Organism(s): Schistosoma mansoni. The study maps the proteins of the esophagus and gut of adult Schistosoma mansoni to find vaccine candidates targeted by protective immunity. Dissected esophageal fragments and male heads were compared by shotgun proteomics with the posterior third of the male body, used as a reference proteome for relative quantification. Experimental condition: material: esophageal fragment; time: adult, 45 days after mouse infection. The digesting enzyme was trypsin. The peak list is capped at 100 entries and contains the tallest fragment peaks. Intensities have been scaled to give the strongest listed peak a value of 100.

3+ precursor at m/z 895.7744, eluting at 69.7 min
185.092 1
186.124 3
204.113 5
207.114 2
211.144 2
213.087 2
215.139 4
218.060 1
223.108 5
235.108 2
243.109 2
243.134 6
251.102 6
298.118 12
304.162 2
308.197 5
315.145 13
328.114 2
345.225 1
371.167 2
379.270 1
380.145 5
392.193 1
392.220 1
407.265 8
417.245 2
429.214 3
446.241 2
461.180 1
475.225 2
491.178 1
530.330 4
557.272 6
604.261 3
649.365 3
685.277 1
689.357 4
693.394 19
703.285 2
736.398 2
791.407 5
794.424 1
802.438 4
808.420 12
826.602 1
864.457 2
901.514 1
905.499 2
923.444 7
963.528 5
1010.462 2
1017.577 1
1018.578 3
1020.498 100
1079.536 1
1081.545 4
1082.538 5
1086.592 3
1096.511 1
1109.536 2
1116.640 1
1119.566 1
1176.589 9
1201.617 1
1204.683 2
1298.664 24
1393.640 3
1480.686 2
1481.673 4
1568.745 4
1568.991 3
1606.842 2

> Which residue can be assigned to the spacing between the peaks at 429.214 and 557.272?
The distance between the peaks is 128.058, which fits the residue mass of glutamine (Q), 128.059.

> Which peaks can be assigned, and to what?
304.162 y2 +ER; 417.245 y3 +I; 530.330 y4 +L; 693.394 y5 +Y; 808.420 y6 +D; 923.444 y7 +D; 1020.498 y8 +P; 1119.566 y9 +V; 1176.589 y10 +G; 1393.640 y12 +GC(+57.02); 1480.686 y13 +S; 243.134 b2 +LE; 429.214 b3 +W; 557.272 b4 +Q; 864.457 b7 +PPI; 963.528 b8 +V; 215.139 a2; 185.092 internal-PD-CO; 211.144 internal-PI; 213.087 internal-PD; 218.060 internal-GC(+57.02); 243.109 internal-GGQ; 308.197 internal-PPI; 315.145 internal-WQ; 328.114 internal-PDD; 407.265 internal-PPIV; 491.178 internal-PDDY; 604.261 internal-PDDYL

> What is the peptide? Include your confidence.
LEWQPPIVGGQSGC(+57.02)GVPDDYLIER
Assignment confidence: secure, 99%
Runners-up: none in contention